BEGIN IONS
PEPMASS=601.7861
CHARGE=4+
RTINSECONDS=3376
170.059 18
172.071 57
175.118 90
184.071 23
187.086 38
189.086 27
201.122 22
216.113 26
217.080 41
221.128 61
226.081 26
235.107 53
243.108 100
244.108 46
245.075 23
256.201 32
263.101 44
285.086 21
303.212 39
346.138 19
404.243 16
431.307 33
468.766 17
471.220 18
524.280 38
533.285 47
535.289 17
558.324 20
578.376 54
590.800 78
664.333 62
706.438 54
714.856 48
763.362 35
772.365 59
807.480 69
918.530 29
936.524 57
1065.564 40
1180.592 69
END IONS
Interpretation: NGAIDFGWDTFDEETQFKKR
How sure: 0.99
Mods: none | Molecular formula: C108H154N28O35 | Calculated mass: 2403.1131 Da | Precursor error: +0.9 ppm | Share of listed intensity explained: 82% | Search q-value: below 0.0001 | Neutral mass: 2403.115 Da | Order not fixed by the main ion series: N1-G2, I4-D5, F6-W8
Peaks accounted for:
* 172.071 = b2
* 175.118 = y1
* 189.086 = int(DT-CO)
* 216.113 = int(GW-CO)
* 217.080 = int(DT)
* 226.081 = b3-NH3
* 235.107 = int(DF-CO)
* 243.108 = b3
* 244.108 = int(GW)
* 245.075 = int(DE)
* 263.101 = int(DF)
* 303.212 = y2
* 404.243 = y6^2+
* 431.307 = y3
* 468.766 = y7^2+
* 471.220 = b5
* 524.280 = y8-H2O^2+
* 533.285 = y8^2+
* 578.376 = y4
* 590.800 = y9^2+
* 664.333 = y10^2+
* 706.438 = y5
* 714.856 = y11^2+
* 763.362 = y12-H2O^2+
* 772.365 = y12^2+
* 807.480 = y6
* 936.524 = y7
* 1065.564 = y8
* 1180.592 = y9

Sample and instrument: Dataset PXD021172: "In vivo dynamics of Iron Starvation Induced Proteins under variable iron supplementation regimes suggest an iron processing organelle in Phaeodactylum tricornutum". Organism of origin: Phaeodactylum tricornutum. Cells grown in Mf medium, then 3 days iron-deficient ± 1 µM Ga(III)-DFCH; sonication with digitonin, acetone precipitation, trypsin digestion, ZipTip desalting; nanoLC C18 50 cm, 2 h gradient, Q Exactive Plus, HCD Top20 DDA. The sample: material: cells. The digestion used trypsin. Instrument of acquisition: Q Exactive Plus.